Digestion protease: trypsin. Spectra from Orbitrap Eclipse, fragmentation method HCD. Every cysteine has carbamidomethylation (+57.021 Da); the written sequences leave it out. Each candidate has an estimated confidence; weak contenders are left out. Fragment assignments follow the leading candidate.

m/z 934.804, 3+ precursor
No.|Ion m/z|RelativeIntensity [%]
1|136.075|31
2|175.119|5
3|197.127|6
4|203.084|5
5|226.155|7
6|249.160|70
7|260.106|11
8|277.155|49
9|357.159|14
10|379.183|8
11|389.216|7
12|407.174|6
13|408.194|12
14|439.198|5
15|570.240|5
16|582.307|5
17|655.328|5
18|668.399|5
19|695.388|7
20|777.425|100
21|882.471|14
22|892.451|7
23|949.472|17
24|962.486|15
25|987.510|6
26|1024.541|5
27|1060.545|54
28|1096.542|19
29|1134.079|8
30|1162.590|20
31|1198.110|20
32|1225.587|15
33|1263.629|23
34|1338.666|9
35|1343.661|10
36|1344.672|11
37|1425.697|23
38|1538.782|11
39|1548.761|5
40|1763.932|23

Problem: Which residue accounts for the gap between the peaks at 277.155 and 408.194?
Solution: The separation is 131.039, consistent with methionine (M) at residue mass 131.040.

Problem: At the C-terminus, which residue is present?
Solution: Arginine, i.e. R.

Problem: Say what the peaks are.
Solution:
777.425  y7
249.160  a2
1060.545  y19^2+
277.155  b2
136.075  Imm-Y
1263.629  y23^2+
1425.697  y13
1763.932  y16
1198.110  y22^2+
1162.590  y21^2+
1096.542  y10
949.472  y9
1225.587  y11
962.486  y17^2+
357.159  internal PVC
882.471  y16^2+
408.194  b3
260.106  internal VC
1538.782  y14
1338.666  y12
1134.079  y20^2+
226.155  internal PK
892.451  y8
389.216  y7^2+
695.388  internal PVCPKL
407.174  internal MAGF
197.127  internal PV
203.084  internal MA
582.307  internal PVCPK
668.399  internal PKLSLE
175.119  y1

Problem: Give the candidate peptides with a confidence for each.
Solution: YIMAGFPVCPKLSLEFGDPASSLFR
Conf.: firm
Other possibilities: none

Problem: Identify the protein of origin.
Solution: 2',5'-phosphodiesterase 12 (PDE12, Q6L8Q7), residues 172 to 196.

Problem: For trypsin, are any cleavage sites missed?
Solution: Missed cleavage count: 1; located after K11.

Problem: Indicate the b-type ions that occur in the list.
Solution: b2 and b3.

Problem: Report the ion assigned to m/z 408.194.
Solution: m/z 408.194 is identified as b3, representing the first 3 residues (YIM), charge 1+.